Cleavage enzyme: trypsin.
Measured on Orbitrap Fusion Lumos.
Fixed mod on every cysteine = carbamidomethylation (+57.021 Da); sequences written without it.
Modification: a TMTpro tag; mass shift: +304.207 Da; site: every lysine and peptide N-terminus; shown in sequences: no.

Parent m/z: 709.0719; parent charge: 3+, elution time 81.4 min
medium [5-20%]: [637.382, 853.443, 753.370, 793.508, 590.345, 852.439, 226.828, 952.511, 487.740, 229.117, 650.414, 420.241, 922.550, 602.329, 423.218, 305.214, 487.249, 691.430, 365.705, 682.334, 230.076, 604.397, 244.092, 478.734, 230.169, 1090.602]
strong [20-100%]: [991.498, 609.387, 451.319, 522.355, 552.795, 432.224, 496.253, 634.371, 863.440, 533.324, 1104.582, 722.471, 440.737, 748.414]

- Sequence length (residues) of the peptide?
  14 residues long.

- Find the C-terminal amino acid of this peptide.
  Lysine, i.e. K.

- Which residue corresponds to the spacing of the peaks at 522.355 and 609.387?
  The gap equals 87.032 and corresponds to serine (S), which has a residue mass of 87.032.

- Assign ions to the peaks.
  229.117: internal-VE, 230.076: internal-ND, 244.092: internal-DQ, 305.214: cleaved tag, 420.241: b(1), 451.319: y(1), 522.355: y(2), 533.324: b(2), 609.387: y(3), 634.371: b(3), 722.471: y(4), 748.414: b(4), 793.508: y(5), 863.440: b(5), 922.550: y(6), 991.498: b(6), 1104.582: b(7)

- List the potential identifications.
  1. S[+27.9949]LTNDQIVEALSAK (very likely, 90%)